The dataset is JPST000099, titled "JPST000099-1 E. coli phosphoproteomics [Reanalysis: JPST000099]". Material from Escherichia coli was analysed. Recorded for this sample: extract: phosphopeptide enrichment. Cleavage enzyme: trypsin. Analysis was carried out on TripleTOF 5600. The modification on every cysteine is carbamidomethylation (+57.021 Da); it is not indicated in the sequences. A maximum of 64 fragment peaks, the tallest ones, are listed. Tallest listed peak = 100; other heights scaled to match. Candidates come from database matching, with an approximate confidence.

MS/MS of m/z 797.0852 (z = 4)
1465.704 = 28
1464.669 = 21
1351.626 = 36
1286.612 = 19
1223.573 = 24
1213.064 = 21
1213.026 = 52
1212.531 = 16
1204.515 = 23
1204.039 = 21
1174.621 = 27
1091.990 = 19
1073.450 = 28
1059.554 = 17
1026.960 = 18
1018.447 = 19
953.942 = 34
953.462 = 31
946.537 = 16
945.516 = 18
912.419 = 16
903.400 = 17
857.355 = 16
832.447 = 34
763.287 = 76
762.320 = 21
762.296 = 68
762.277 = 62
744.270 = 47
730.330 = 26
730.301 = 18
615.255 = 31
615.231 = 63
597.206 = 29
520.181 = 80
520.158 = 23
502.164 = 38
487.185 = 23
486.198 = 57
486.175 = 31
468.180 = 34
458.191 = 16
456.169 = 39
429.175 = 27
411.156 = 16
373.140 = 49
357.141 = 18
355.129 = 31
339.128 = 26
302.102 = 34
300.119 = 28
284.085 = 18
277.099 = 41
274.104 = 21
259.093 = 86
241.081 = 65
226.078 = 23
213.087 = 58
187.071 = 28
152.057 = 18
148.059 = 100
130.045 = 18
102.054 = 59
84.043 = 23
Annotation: y1 at 148.059, y2-18 at 259.093, a3 at 274.104, y2 at 277.099, b3-18 at 284.085, int PDS at 300.119, b3 at 302.102, b4-18 at 355.129, int PDSG at 357.141, b4 at 373.140, b5-18 at 502.164, b5 at 520.181, int PDSGEE at 615.231, b7 at 730.301, y7-18 at 744.270, y7 at 762.277, b16-17^2+ at 903.400, b18-17^2+ at 1018.447, b18^2+ at 1026.960, b21^2+ at 1212.531, b13 at 1464.669
Leading candidate: DGEAM[Oxidation]PIENHLQLNDETEENQPDSGEEE
P(correct): 90%
Mods: oxidation on M5; Share of listed intensity explained: 39%; Bonds covered: 9 of 27